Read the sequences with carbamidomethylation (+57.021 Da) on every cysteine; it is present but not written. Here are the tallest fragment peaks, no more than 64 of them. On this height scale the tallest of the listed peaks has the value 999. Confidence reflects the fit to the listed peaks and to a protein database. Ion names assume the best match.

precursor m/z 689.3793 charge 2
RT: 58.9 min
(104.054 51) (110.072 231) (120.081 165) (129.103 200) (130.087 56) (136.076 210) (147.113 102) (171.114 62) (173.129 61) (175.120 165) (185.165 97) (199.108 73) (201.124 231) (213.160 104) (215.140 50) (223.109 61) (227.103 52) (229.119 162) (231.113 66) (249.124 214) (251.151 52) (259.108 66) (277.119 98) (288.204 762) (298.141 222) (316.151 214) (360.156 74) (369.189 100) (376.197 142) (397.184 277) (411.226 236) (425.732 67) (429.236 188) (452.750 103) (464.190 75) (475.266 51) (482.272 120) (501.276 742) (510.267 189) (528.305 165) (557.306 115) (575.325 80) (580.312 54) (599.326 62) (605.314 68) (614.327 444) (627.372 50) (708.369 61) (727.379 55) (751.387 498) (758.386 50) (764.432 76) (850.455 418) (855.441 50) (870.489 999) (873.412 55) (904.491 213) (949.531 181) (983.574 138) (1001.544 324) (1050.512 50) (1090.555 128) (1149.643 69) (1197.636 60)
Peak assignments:
| m/z | ion |
|---|---|
| 288.204 | y2 |
| 751.387 | y7 |
| 614.327 | y6 |
| 850.455 | y8 |
| 201.124 | a2 |
| 110.072 | imm H |
| 298.141 | b3-H2O |
| 316.151 | b3 |
| 429.236 | b4 |
| 949.531 | y9 |
| 528.305 | b5 |
| 175.120 | y1 |
| 229.119 | b2 |
| 376.197 | y7++ |
| 1090.555 | b11 |
| 557.306 | y5 |
| 213.160 | internal LV |
| 185.165 | internal LV-CO |
| 575.325 | y11++ |
| 764.432 | b7 |
| 1149.643 | y11 |
| 425.732 | y8++ |
| 475.266 | y9++ |
| 627.372 | b6 |
Candidate sequences:
1. N(deam)LSLVVHGPGDLR, probability 99%
Mods: deamidation on N1
Error: +2.1 ppm
Matched intensity: 46%
Backbone bonds with an ion: 9 of 12
Observed mass: 1376.744 Da
Likely interfering peptide: STAHLPGPLLSMR/2 at m/z 690.38, with b4 397.184, b5 510.267, y8 870.489, y9 983.574

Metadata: The sample was sourced from Homo sapiens. Conditions of this sample: material: bladder tissue; method: LC-MS/MS, Q Exactive HF. Ion dissociation was performed by HCD.